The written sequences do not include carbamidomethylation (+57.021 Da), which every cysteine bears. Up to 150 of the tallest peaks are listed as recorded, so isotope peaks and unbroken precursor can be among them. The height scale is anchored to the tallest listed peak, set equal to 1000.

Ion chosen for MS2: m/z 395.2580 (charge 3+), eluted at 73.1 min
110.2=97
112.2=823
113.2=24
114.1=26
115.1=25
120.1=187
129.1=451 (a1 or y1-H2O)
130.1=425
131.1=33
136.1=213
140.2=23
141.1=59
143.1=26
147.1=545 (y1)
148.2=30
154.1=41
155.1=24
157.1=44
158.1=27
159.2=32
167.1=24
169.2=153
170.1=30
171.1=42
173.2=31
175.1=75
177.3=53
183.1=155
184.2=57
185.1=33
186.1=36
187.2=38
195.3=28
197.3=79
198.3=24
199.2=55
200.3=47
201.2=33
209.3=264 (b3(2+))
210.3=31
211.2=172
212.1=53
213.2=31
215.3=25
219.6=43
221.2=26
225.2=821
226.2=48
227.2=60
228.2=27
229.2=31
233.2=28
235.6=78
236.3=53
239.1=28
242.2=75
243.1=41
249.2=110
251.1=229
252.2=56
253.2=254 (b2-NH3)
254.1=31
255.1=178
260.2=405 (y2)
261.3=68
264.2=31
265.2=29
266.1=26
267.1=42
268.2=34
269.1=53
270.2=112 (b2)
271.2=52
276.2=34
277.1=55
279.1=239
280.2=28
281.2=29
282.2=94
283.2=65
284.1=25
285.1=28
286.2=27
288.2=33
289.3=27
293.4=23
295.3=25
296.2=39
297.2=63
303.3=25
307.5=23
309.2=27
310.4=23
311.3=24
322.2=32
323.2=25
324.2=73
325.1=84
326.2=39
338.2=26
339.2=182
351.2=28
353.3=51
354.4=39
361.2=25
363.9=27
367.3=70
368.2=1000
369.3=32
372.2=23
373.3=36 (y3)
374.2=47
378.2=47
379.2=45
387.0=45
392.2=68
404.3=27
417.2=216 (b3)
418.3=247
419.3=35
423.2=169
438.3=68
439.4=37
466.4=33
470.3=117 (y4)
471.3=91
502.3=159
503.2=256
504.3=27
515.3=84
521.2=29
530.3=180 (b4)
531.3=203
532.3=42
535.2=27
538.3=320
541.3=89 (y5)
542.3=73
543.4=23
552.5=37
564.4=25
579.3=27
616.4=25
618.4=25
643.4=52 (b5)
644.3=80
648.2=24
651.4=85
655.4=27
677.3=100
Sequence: RLM(+15.99)LLAPIIK (99%)
Modifications: oxidation on M3
Chemical formula: C55H102N14O12S
Share of listed intensity explained: 20%
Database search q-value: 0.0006
Order not fixed by the main ion series: R1-L2

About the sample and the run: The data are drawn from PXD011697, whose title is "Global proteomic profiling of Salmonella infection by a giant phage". The sample analysed here came from Salmonella phage SPN3US. The sample: material: cells; medium: M9CA medium with glucose. Protein digestion was performed with trypsin. The experiment used Orbitrap Fusion Lumos as its mass spectrometer. Fragment tolerance: 0.5 m/z.